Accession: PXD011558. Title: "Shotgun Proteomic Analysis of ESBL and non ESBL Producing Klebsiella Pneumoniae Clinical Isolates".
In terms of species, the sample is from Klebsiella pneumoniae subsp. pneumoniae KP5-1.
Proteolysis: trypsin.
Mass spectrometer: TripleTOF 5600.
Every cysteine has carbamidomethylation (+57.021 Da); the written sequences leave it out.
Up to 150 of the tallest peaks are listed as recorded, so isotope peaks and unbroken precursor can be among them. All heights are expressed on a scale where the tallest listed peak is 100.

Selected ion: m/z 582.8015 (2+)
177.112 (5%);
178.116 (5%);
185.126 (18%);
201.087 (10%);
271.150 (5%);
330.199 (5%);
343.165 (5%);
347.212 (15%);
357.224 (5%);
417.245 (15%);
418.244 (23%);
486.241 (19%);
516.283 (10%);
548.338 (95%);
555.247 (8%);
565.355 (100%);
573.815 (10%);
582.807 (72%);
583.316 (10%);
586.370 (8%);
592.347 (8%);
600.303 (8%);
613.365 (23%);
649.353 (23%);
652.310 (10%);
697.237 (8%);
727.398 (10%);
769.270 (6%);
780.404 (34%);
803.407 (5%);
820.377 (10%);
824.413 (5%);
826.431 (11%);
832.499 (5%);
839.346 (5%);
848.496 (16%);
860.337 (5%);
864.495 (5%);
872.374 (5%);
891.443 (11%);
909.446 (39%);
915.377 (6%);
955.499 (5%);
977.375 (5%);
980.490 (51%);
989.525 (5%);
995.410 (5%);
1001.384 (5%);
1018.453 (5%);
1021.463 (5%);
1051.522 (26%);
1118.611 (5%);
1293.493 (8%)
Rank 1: IAAEMGAQFVK
Confidence in the match: almost certain, 99%
Modified residues: none; Precursor mass error: -10.7 ppm; Cleavages seen: 6 of 10; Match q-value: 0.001; Protein's organism: Klebsiella pneumoniae
Interpreted peaks: b2 = 185.126 | b6-H2O = 555.247 | precursor-H2O(2+) = 573.815 | precursor(2+) = 582.807 | precursor(2+) M+1 = 583.316 | y5 = 592.347 | y6 = 649.353 | y7 = 780.404 | y8-H2O = 891.443 | y8 = 909.446 | y9 = 980.490 | y10 = 1051.522